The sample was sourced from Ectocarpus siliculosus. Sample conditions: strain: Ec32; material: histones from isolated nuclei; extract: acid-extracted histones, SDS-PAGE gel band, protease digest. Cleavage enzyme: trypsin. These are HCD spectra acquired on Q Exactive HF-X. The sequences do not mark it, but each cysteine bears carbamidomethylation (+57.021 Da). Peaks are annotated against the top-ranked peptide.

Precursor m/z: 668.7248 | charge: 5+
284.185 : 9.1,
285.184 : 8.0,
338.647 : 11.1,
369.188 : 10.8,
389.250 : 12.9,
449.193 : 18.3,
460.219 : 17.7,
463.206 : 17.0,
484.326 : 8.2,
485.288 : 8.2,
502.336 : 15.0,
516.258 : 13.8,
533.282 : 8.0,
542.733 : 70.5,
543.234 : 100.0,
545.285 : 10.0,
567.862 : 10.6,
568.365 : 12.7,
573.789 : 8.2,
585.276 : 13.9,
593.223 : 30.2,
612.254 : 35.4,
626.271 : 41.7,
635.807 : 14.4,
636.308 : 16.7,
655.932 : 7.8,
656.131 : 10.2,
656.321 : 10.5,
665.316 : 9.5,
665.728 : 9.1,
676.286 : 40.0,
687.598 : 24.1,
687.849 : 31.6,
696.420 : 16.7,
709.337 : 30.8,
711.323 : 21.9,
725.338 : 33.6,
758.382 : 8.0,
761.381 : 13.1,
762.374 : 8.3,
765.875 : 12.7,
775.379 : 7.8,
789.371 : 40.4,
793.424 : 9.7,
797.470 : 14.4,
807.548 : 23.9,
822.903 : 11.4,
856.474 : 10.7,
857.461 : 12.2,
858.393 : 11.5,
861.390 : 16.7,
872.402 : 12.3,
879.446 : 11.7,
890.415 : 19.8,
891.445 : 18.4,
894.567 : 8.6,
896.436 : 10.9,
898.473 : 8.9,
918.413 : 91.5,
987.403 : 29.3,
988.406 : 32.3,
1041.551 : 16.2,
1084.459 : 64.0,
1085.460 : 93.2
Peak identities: y3 at 389.250, y4 at 502.336, y6 at 696.420, y7 at 797.470, y11++ at 635.807, y12++ at 709.337, y13++ at 765.875, y14++ at 822.903, y15++ at 896.436, b5 at 593.223, b12++ at 725.338, y4-H2O at 484.326, precursor-NH3^5 at 665.316, y11++ isotope at 636.308
Candidate: M[Oxidation]SDKDTREDINKVFNLFDDDQTGHITLR (confidence 90%)
Elemental formula: C141H223N41O51S
Calculated monoisotopic mass: 3338.5837 Da
Precursor mass error: +1.2 ppm
Share of listed intensity explained: 17%
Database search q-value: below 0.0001
Protein's organism: Ectocarpus siliculosus
Order not shown by the fragments: M1-D5, T6-K12, D18-Q21, G23-H24, T26-R28